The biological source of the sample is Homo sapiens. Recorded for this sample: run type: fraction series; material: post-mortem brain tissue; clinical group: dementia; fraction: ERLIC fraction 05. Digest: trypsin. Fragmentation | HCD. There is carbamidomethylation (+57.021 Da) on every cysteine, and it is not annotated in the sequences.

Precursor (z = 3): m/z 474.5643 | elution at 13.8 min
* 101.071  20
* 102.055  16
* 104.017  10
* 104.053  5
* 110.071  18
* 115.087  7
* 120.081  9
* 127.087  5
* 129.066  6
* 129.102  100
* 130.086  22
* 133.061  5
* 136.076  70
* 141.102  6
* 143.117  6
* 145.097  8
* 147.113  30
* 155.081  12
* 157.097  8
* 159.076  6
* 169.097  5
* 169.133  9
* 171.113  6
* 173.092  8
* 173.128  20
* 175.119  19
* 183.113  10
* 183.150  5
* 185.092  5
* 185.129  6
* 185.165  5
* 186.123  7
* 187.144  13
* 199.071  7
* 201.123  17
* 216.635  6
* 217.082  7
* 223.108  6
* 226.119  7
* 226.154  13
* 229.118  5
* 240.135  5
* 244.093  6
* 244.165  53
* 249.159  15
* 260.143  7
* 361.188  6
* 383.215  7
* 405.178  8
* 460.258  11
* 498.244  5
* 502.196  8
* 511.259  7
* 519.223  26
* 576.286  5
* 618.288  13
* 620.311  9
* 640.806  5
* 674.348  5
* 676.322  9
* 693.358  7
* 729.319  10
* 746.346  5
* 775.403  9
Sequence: KMTVTDQVN[Deamidated]CPK
Assignment confidence: 0.99
Theoretical neutral mass: 1420.6690 Da | Error: +1.4 ppm | Cleavages seen: 8 of 11 | Source protein: Apolipoprotein D (APOD, P05090) | Protein positions: 176-187 | Species: Homo sapiens | Measured neutral mass: 1420.671 Da | Residues whose order the peaks leave open: K1-M2, T5-D6, N9-C10
Identified fragments: 147.113 y1, 244.165 y2, 519.223 y4, 618.288 y5, 746.346 y6, 260.143 b2, 361.188 b3, 460.258 b4, 676.322 b6, 129.102 y1-H2O, 130.086 y1-NH3, 226.154 y2-H2O, 502.196 y4-NH3, 729.319 y6-NH3, 101.071 immonium Q, 104.053 immonium M